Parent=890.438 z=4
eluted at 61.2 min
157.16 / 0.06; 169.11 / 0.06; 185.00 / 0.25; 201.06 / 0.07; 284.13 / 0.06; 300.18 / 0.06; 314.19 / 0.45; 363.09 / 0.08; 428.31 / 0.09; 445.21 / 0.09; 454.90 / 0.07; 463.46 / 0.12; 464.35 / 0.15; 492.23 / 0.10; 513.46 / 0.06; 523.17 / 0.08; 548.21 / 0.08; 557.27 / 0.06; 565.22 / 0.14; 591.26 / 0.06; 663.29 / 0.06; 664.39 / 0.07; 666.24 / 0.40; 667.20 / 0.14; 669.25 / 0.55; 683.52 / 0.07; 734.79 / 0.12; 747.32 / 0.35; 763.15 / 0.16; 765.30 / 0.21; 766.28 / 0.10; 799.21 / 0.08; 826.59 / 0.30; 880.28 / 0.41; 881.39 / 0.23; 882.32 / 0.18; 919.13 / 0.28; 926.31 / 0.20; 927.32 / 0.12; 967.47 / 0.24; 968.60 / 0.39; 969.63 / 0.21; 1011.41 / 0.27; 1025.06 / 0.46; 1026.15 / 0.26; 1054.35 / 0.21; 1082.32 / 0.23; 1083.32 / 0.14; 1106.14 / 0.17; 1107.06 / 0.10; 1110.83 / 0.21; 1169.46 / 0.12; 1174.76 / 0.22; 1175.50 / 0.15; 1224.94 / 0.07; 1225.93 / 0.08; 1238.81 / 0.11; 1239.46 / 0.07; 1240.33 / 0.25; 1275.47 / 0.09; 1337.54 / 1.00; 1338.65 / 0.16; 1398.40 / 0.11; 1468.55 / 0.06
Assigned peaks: 363.09 (y3) | 428.31 (b8 2+) | 463.46 (b9 2+) | 548.21 (y5-NH3) | 565.22 (y5 or b5-H2O) | 666.24 (y6) | 667.20 (y6 iso1) | 669.25 (a6) | 683.52 (b19 3+) | 765.30 (y7) | 826.59 (b24 3+) | 880.28 (y8) | 881.39 (y8 iso1) | 919.13 (b17 2+) | 926.31 (b9) | 927.32 (b9 iso1) | 968.60 (b18 2+) | 1011.41 (y9) | 1025.06 (b19 2+) | 1082.32 (y10) | 1083.32 (y10 iso1) | 1174.76 (b23 2+) | 1175.50 (y22 2+) | 1238.81 (b24 2+) | 1468.55 (b14-NH3)
Leading candidate: TERPVNSAAVSPIYDHVVLGGGQEAMDVTTTSTR
Estimated probability: 0.90
Mods: none
Molecular formula: C150H244N44O54S
Calculated monoisotopic mass: 3557.7420 Da
Matched intensity: 47%
Bond coverage: 13 of 33
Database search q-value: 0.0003
Protein match: Eukaryotic translation initiation factor 3 subunit I (eif3i, Q66J51)
Protein positions: 228-261
Organism: Xenopus laevis
Order taken from the database: T1-A8, V10-P12, I13-V17, G20-Q23, S32-R34

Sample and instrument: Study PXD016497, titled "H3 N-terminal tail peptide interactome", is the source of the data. Species: Xenopus laevis. Recorded for this sample: material: egg extract; extract: biotinylated H3.3 N-terminal tail peptide pull-down, streptavidin beads. The sample was digested using trypsin. Instrument used: Orbitrap Fusion. Fragmentation used: HCD. The fragment scans are low resolution (about ±0.5 m/z).